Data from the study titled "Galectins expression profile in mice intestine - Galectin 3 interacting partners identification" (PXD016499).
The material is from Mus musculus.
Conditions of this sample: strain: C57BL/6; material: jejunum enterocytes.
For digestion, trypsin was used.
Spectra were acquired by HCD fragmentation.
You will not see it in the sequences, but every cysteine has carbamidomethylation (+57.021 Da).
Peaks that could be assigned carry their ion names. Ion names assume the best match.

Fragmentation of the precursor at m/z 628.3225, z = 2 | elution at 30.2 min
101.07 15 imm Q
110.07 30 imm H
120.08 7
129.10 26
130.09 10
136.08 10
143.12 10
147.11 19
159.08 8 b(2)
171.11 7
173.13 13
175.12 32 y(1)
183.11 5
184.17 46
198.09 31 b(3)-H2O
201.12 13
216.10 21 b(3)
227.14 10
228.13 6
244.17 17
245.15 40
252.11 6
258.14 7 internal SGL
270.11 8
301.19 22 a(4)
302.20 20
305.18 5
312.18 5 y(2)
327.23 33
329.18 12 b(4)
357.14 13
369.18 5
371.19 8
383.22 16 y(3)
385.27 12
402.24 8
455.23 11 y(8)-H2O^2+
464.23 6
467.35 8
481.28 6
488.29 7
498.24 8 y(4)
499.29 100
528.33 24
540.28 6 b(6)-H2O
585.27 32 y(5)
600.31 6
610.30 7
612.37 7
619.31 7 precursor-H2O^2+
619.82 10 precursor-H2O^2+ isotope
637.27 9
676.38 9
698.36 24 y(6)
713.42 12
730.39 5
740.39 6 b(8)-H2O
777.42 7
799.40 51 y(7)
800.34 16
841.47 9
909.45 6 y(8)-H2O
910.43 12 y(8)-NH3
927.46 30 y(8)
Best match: ASGLQTLSDAHR (near certain)
Theoretical neutral mass: 1254.6317 Da
Share of listed intensity explained: 40%
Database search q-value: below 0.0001
From protein: Lactase/phlorizin hydrolase (Lct, F8VPT3)
Position in protein: 191-202
Neutral mass: 1254.630 Da